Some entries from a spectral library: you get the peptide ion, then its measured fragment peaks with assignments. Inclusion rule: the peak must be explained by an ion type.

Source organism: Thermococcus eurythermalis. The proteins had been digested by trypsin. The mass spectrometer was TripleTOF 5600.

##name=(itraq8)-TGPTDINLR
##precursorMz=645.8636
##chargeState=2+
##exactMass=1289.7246
mass:158.091; y:3; ann:y1-NH3
mass:175.118; y:13; ann:y1
mass:271.172; y:5; ann:y2-NH3
mass:288.203; y:20; ann:y2
mass:385.222; y:4; ann:y3-NH3
mass:402.245; y:3; ann:y3
mass:406.255; y:11; ann:b1
mass:463.277; y:7; ann:b2
mass:498.302; y:3; ann:y4-NH3
mass:515.328; y:27; ann:y4
mass:613.342; y:4; ann:y5-NH3
mass:630.369; y:6; ann:y5
mass:637.366; y:4; ann:precursor-NH3^2
mass:731.413; y:3; ann:y6
mass:758.394; y:5; ann:b5-H2O
mass:776.416; y:10; ann:b5
mass:810.437; y:3; ann:y7-H2O
mass:828.463; y:12; ann:y7
mass:868.461; y:6; ann:y8-NH3
mass:885.484; y:16; ann:y8
mass:889.488; y:4; ann:b6
mass:986.496; y:17; ann:b7-NH3
mass:1003.541; y:6; ann:b7
mass:1290.727; y:100; ann:precursor
ID confidence: 0.99